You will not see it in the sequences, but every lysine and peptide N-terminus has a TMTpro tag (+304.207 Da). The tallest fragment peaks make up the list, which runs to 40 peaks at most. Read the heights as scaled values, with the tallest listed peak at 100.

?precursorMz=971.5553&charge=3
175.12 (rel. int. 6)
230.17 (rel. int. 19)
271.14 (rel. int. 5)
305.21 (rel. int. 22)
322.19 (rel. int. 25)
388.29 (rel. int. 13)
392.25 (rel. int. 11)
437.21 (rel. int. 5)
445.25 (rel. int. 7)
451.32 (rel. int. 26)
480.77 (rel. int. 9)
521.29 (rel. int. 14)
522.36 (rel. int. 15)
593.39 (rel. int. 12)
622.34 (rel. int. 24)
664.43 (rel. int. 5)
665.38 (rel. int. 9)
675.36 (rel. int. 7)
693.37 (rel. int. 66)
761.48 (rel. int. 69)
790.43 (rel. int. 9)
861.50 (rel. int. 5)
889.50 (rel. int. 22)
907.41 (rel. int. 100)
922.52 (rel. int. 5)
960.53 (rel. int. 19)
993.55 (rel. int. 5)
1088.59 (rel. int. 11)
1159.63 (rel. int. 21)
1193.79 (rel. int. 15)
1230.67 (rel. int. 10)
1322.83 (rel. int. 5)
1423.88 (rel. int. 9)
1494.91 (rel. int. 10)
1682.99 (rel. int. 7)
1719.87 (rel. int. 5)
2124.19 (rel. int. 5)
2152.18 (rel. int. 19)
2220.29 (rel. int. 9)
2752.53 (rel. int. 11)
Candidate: SETAPVAQAASTATEKPAAAK 99%
Theoretical neutral mass: 2911.6436 Da
Precursor error: +0.1 ppm
Bond coverage: 19 of 20
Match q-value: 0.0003
Order not fixed by the main ion series: S11-T12
Ions assigned:
m/z 271.14: internal-AQA
m/z 305.21: cleaved tag
m/z 392.25: b1
m/z 451.32: y1
m/z 521.29: b2
m/z 522.36: y2
m/z 593.39: y3
m/z 622.34: b3
m/z 664.43: y4
m/z 665.38: a4
m/z 675.36: b4-18
m/z 693.37: b4
m/z 761.48: y5
m/z 790.43: b5
m/z 861.50: a6
m/z 889.50: b6
m/z 960.53: b7
m/z 1088.59: b8
m/z 1159.63: b9
m/z 1193.79: y6
m/z 1230.67: b10
m/z 1322.83: y7
m/z 1423.88: y8
m/z 1494.91: y9
m/z 1682.99: y11
m/z 1719.87: b15
m/z 2152.18: b16
m/z 2220.29: y17

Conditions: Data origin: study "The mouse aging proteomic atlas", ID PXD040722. The sample comes from Mus musculus. Sample conditions: strain: C57BL/6J; genotype: wild type; mixed in run: ages 6, 15, 24 and 30 months. enzyme=trypsin. Instrument | Orbitrap Fusion Lumos.